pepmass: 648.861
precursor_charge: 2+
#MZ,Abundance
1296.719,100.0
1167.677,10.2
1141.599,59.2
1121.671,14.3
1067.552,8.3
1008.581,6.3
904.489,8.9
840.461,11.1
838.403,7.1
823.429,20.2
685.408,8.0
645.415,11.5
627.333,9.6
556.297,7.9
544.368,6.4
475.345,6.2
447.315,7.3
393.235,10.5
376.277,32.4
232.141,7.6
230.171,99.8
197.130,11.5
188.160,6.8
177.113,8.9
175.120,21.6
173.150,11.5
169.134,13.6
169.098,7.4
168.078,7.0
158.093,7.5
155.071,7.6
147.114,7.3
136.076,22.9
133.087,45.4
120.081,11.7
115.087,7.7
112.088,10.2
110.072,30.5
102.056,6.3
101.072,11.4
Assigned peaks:
ion	m/z
y8	904.489
b1	393.235
b2	556.297
b3	627.333
b5	840.461
b5-NH3	823.429
precursor	1296.719
imm(E)	102.056
imm(R-NH3)	112.088
imm(Y)	136.076
cleaved tag	230.171
Peptide: [+229.1629]-YYAGRPVIE, probability 0.60; something unlisted, probability 0.40

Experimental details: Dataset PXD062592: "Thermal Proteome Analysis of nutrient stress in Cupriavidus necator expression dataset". The sample is from Cupriavidus necator H16. The sample: strain: H16; material: cells. Enzyme: trypsin. The mass spectrometer was Q Exactive. Multiply charged fragments may be listed at their singly charged m/z, since the data were charge-deconvoluted.